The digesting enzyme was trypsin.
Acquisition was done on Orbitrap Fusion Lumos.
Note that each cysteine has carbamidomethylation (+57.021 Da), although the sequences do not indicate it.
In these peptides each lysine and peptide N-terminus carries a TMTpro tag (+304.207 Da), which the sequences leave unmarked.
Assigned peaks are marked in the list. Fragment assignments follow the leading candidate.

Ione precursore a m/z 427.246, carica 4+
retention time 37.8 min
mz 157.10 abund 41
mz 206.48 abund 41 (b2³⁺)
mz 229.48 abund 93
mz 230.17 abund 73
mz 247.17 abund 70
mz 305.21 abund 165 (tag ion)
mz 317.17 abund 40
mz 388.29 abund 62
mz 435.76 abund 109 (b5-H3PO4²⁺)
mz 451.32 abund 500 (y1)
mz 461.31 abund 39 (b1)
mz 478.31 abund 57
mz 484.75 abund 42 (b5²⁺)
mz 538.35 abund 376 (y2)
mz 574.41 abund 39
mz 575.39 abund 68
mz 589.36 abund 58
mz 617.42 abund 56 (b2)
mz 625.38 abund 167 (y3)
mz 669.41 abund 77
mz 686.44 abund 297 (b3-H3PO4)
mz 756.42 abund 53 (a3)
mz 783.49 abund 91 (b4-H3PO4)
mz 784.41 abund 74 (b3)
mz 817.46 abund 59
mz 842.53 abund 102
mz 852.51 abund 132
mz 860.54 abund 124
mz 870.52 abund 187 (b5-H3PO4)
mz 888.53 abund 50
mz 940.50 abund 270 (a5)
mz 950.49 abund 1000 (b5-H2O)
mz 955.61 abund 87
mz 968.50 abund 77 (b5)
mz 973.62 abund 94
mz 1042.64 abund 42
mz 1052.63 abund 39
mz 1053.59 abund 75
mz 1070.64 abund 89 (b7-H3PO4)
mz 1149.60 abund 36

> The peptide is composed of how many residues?
It contains 9 residues.

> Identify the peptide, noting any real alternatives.
RRS[+79.9663]PSLSSK 0.98

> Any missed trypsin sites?
After R1 and R2; 2 in total.

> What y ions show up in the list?
y1, y2 and y3.

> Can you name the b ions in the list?
b1, b2, b3 and b5.

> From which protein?
Serine/arginine repetitive matrix protein 1 (Srrm1, Q52KI8), residues 670 to 678.